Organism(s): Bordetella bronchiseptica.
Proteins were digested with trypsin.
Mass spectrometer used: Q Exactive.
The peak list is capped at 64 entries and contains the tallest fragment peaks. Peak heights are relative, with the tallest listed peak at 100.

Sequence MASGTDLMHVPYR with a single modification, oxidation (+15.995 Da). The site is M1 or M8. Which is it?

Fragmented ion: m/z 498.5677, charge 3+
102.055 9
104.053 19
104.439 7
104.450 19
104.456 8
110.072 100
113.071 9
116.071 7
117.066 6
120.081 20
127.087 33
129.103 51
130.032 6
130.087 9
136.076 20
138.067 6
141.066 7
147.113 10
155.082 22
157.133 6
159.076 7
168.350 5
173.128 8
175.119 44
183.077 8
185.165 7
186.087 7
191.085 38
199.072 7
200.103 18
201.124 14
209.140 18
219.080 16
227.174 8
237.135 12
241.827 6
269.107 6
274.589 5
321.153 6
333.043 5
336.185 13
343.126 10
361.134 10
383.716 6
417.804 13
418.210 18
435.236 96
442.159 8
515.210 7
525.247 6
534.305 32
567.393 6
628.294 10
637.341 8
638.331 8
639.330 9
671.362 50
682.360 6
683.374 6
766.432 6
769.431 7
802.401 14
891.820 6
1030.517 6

A fit to b2 at 219.080, y6 at 802.401 and y8 at 1030.517 is obtained with M1 and not with M8. The position is M1, as in M[Oxidation]ASGTDLMHVPYR.

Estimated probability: 99%
Fragment matches:
y1 175.119
y3 435.236
y4 534.305
y5 671.362
y5++ 336.185
y6 802.401
y8 1030.517
b2 219.080
y2-NH3 321.153
y3-NH3 418.210
b2-CH4SO 155.082
b6-CH4SO 515.210
b7-CH4SO 628.294
a2 191.085
internal-AS-H2O 141.066
internal-AS 159.076
internal-HV-CO 209.140
internal-HV 237.135
internal-MH 269.107
internal-SGTD 361.134
imm. M 104.053
imm. H 110.072
imm. Y 136.076